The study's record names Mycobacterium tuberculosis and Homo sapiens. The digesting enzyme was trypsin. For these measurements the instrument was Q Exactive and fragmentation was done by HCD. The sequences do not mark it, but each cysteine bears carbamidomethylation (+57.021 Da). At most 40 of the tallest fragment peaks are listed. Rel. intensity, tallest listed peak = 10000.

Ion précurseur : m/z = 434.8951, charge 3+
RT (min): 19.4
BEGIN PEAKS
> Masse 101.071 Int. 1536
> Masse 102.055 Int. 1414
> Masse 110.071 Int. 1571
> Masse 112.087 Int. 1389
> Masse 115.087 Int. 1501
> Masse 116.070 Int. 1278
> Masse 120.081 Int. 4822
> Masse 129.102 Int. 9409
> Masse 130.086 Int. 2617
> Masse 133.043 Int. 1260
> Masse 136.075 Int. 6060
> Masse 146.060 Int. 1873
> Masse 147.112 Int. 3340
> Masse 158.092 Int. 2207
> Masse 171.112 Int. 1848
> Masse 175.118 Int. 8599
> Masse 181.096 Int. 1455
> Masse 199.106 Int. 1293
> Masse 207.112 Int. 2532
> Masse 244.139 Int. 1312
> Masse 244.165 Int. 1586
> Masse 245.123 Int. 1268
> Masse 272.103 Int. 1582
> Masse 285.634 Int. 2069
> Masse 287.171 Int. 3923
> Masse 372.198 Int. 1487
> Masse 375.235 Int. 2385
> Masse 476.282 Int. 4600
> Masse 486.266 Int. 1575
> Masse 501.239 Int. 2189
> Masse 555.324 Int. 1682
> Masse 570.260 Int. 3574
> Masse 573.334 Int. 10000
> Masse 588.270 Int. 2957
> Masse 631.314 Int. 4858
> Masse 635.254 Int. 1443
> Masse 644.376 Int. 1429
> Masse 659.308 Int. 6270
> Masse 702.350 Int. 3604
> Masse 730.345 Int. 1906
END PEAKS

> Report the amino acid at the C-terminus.
R (arginine).

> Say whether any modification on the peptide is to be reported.
Modifications to report: none.

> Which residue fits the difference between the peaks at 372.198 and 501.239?
They sit 129.041 apart, and that matches glutamate (E) (residue mass 129.043).

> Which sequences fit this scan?
RSQESAAPTLSR, 99%

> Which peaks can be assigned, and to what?
101.071: imm Q
102.055: imm E
112.087: imm R-NH3
158.092: y1-NH3
171.112: int(PT-CO)
175.118: y1
181.096: int(PT-H2O)
199.106: int(PT)
244.139: b2
245.123: y2-NH3
285.634: b5-H2O²⁺
287.171: y5²⁺
372.198: b3
375.235: y3
476.282: y4
501.239: b4
555.324: y5-H2O
570.260: b5-H2O
573.334: y5
588.270: b5
631.314: a6
644.376: y6
659.308: b6
702.350: a7
730.345: b7

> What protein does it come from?
Mucin-5AC (MUC5AC, P98088, Homo sapiens), residues 124 to 135.

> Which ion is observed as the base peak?
The signal at m/z 573.334 is annotated y5: the last 5 residues (PTLSR), charge 1+.

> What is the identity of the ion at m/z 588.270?
It is b5 at m/z 588.270: the first 5 residues (RSQES), charge 1+.